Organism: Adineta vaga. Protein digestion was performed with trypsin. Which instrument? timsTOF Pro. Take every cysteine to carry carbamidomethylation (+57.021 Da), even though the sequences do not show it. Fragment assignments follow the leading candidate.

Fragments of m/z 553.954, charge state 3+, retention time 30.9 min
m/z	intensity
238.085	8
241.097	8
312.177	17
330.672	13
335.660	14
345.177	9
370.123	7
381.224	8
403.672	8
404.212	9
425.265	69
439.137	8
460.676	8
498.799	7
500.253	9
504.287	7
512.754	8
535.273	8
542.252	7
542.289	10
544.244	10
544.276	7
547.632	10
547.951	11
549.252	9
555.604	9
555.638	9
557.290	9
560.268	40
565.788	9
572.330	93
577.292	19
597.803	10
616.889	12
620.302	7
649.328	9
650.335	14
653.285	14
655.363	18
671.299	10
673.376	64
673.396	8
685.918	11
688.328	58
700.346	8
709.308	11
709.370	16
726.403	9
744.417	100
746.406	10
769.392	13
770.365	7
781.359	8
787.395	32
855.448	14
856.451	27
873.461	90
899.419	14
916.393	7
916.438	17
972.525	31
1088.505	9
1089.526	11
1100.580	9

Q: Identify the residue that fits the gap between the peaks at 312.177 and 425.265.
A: The difference is 113.088, which corresponds to leucine or isoleucine (L/I), residue mass 113.084.

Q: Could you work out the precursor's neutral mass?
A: 1658.840 Da. Working: subtract the proton mass 1.00728 from the m/z, then multiply by 3.

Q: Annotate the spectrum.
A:
| m/z | ion |
|---|---|
| 312.177 | y2 |
| 345.177 | b3 |
| 425.265 | y3 |
| 542.252 | b5-H2O |
| 542.289 | y9-NH3^2+ |
| 547.951 | precursor-H2O^3+ |
| 560.268 | b5 |
| 572.330 | y4 |
| 649.328 | y11-H2O^2+ |
| 655.363 | y5-H2O |
| 673.376 | y5 |
| 700.346 | y12-NH3^2+ |
| 726.403 | y6-H2O |
| 744.417 | y6 |
| 769.392 | b7-H2O |
| 770.365 | b7-NH3 |
| 787.395 | b7 |
| 855.448 | y7-H2O |
| 873.461 | y7 |
| 899.419 | b8-NH3 |
| 916.438 | b8 |
| 1100.580 | y9 |

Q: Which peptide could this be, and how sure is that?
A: DKTSQNIEATFIHR [0.99]